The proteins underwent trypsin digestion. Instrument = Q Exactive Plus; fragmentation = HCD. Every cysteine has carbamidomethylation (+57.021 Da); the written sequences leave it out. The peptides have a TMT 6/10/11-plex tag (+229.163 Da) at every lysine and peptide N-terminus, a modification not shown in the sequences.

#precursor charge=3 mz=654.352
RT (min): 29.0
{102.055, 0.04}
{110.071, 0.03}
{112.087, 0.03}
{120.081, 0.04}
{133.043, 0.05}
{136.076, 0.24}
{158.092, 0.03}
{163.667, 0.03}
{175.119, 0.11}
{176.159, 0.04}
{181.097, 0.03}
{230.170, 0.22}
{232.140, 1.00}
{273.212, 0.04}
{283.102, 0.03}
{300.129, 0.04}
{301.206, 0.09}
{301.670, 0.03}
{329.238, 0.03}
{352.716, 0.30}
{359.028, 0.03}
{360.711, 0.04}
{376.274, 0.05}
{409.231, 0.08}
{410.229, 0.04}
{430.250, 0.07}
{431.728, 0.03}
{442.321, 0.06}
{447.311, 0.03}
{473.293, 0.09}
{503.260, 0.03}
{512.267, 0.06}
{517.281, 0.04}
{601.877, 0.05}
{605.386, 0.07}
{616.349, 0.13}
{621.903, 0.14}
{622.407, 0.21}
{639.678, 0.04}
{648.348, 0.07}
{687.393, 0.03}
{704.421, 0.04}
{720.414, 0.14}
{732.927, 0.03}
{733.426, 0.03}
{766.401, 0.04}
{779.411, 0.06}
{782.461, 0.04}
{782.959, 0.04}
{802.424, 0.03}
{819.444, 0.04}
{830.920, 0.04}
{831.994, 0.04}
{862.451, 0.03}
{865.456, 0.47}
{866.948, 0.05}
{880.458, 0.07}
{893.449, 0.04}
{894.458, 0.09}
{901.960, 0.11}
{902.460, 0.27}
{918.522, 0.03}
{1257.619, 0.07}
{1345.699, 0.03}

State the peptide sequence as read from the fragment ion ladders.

The precursor at m/z 654.352, charge 3+, has a neutral mass of 1960.034 Da.

y series, reading in from the C-terminus, initial value water plus a proton (19.018):
y1 175.119: +156.101 = R
y2 232.140: +57.021 = G
y4 704.421: +472.281 = a gap that fits D + K(+229.16) (order open)
y5 819.444: +115.023 = D
y6 918.522: +99.078 = V
y? 1345.699: +427.177 = an unassigned stretch
Gap between the last y ion and the whole peptide (MH+): 615.34 = an unassigned stretch

We read the b series from the N-terminus, starting from a proton (1.007):
b1 301.206: +300.199 = A with the terminal +229.16
b2 430.250: +129.044 = E
b3 517.281: +87.031 = S
b4 616.349: +99.068 = V
b5 779.411: +163.062 = Y
b6 880.458: +101.047 = T
b? 1257.619: +377.161 = an unassigned stretch

Across the two ladders, b 880.458 to the complement of y 918.522: 163.07 = Y

The steps fix AESVYTYVD[472.281 Da]GR, where a mass stands for residues that they leave open.

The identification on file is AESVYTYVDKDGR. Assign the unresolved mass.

472.281: K[+229.1629]D, 472.285 by calculation
The peptide's calculated mass is 1960.031 Da.

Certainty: 0.99
Marked peaks: 175.119 y1, 232.140 y2, 704.421 y4, 352.716 y4^2, 819.444 y5, 410.229 y5^2, 918.522 y6, 1345.699 y9, 766.401 y11^2, 830.920 y12^2, 301.206 b1, 430.250 b2, 517.281 b3, 616.349 b4, 779.411 b5, 880.458 b6, 1257.619 b9, 865.456 b11^2, 158.092 y1-NH3, 687.393 y4-NH3, 802.424 y5-NH3, 862.451 b6-H2O, 273.212 a1, 648.348 prec-H2O^3, 473.293 internal-DK, 102.055 imm E, 112.087 imm R-NH3, 136.076 imm Y, 230.170 intact tag